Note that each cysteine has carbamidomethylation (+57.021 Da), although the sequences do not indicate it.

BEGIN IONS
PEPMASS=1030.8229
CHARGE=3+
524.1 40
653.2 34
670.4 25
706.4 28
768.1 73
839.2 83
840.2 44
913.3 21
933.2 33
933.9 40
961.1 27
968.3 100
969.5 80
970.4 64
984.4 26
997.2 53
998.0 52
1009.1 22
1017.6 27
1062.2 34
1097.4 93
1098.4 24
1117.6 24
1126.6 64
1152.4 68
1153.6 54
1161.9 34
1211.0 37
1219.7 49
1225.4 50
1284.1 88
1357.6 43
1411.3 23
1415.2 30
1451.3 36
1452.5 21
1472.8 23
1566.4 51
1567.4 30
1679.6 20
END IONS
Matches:
1. KIEDAIDQAIQWLDGNQLAEADEFDDK - secure
Chemical formula: C134H204N34O50
Explained intensity: 80%
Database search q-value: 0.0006
Assignments:
- y8, 968.3
- b10, 1097.4
- b23²⁺, 1284.1
- y7, 839.2
- y6, 768.1
- y10, 1152.4
- b20²⁺, 1126.6
- y17²⁺, 997.2
- y14, 1566.4
- b11, 1225.4
- b22²⁺, 1219.7
- b24²⁺, 1357.6
- y4, 524.1
- y21²⁺, 1211.0
- y13, 1451.3
- b19²⁺, 1062.2
- b21²⁺, 1161.9
- y5, 653.2
- y16²⁺, 933.2
- b25²⁺, 1415.2
- y14 M+1, 1567.4
- b12²⁺, 706.4
- b18-H2O²⁺, 1017.6
- b17-H2O²⁺, 961.1
- b9, 984.4
- b6, 670.4
- b20-H2O²⁺, 1117.6
- b10 M+1, 1098.4
- b12, 1411.3
- b26²⁺ or y26-H2O²⁺, 1472.8
- y13 M+1, 1452.5
- b8, 913.3
- y15, 1679.6

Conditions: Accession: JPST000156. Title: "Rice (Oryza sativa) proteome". Sample organism: Oryza sativa. Sample details: material: undifferentiated cultured cells; extract: tryptic digest. The sample was digested using trypsin. Mass spectrometer used: LTQ Orbitrap. MS2 resolution: low (0.5 m/z tolerance).